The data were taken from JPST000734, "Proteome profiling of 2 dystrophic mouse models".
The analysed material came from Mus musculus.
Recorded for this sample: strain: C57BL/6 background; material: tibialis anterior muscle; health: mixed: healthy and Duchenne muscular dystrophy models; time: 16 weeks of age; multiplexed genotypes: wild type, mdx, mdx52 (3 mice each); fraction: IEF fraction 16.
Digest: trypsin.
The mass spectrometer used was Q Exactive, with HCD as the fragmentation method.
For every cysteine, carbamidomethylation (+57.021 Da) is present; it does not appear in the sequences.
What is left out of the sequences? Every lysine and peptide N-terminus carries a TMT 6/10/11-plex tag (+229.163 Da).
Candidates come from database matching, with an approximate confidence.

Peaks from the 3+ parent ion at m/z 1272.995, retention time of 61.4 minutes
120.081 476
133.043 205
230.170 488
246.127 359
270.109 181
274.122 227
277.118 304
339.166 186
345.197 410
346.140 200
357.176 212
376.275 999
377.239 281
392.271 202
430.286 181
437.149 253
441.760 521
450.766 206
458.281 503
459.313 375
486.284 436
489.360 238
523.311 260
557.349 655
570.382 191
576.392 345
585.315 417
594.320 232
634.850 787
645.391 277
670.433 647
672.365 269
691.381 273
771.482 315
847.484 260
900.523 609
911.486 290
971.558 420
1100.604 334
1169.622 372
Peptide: DIVLTEAESVGSSAIFECLVSPSTAITTWM[Oxidation]K, probability 0.90
Monoisotopic mass: 3815.9619 Da; Explained intensity: 67%; Cleavages seen: 11 of 30; From protein: Titin (Ttn, A2ASS6); Location: 12912-12942; Taxon: Mus musculus; Residues the ladder does not order: S9-I26, T27-W29
Matched peaks: 120.08 = immonium F, 133.04 = immonium C(cam), 230.17 = whole tag, 246.13 = int(CL-CO), 274.12 = int(CL), 277.12 = int(FE), 345.20 = b1, 357.18 = int(PSTA), 376.28 = y1, 430.29 = a2, 437.15 = int(FEC), 458.28 = b2, 459.31 = y2-CH4SO, 523.31 = y2, 557.35 = b3, 645.39 = y3-CH4SO, 670.43 = b4, 691.38 = y3-H2O, 771.48 = b5, 847.48 = y5-CH4SO, 900.52 = b6, 911.49 = y5, 971.56 = b7, 1100.60 = b8, 1169.62 = b9-H2O